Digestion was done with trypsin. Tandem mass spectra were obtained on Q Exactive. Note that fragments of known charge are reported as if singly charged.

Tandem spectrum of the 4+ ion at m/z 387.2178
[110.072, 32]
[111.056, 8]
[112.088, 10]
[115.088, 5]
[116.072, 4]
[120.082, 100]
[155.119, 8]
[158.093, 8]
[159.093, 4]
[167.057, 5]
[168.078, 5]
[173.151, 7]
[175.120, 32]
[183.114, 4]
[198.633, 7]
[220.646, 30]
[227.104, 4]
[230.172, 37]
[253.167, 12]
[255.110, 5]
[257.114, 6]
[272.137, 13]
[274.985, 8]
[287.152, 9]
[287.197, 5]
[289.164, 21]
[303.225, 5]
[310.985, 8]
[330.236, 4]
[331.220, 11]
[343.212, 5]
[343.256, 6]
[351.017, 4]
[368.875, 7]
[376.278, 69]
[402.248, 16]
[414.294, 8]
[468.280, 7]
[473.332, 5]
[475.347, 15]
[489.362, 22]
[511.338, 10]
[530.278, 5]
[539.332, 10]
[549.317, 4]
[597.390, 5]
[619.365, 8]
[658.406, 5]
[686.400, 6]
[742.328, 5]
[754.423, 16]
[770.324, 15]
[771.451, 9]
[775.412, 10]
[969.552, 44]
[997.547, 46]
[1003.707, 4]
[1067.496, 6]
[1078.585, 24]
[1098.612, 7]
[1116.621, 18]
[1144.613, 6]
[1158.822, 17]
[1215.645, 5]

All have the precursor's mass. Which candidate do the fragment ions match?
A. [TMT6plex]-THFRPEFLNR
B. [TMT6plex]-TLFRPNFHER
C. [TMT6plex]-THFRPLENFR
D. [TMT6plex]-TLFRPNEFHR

A. In terms of matched b and y ions, the counts are 12 for A, 3 for B, 7 for C and 3 for D.

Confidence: secure
Peak labels: 110.072 is imm H, 112.088 is imm R-NH3, 120.082 is imm F, 158.093 is y1-NH3+, 175.120 is y1+, 227.104 is int(PE), 230.172 is whole tag, 272.137 is y2-NH3+, 289.164 is y2+, 303.225 is a1+, 331.220 is b1+, 402.248 is y3+, 468.280 is b2+, 530.278 is int(FRPE), 549.317 is y4+, 754.423 is b4-NH3+, 771.451 is b4+, 775.412 is y6+, 969.552 is a6+, 997.547 is b6+, 1078.585 is y8+, 1116.621 is a7+, 1144.613 is b7+, 1215.645 is y9+